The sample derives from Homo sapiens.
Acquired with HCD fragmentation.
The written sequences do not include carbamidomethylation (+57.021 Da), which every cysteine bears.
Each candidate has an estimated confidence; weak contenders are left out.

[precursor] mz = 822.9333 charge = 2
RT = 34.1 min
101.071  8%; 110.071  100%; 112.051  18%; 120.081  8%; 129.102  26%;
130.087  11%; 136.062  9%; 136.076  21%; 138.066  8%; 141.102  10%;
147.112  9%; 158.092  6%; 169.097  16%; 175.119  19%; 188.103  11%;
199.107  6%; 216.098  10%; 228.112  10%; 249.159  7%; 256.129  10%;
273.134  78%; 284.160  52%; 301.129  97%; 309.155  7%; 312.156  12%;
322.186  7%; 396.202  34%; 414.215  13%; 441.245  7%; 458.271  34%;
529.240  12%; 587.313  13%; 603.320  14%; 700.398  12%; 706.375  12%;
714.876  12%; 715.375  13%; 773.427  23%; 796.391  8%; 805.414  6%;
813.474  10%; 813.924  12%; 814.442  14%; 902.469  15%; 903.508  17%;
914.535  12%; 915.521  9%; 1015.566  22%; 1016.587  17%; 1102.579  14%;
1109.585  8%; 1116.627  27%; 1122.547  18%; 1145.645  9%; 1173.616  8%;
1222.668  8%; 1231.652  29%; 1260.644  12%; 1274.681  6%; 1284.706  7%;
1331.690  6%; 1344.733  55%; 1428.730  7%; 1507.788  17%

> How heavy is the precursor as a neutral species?
1643.852 Da, obtained as 2 × (m/z − 1.00728).

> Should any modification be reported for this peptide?
The answer is no.

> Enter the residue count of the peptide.
14 residues.

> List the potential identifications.
HYLDTTTLIEPVSR
P(correct): 0.99

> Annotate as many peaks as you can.
y1 at 175.119 | y4 at 458.271 | y5 at 587.313 | y6 at 700.398 | y7 at 813.474 | y8 at 914.535 | y9 at 1015.566 | y10 at 1116.627 | y11 at 1231.652 | y12 at 1344.733 | y13 at 1507.788 | b2 at 301.129 | b3 at 414.215 | b4 at 529.240 | y1-NH3 at 158.092 | y4-NH3 at 441.245 | b3-H2O at 396.202 | a2 at 273.134 | parent-H2O^2+ at 813.924 | internal PVS at 284.160 | Imm-H at 110.071 | Imm-Y at 136.076

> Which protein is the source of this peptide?
Adapter molecule crk (CRK, P46108), residues 107 to 120.

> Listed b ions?
b2, b3 and b4.

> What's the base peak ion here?
Peak at m/z 110.071, assigned Imm-H: the immonium ion of histidine.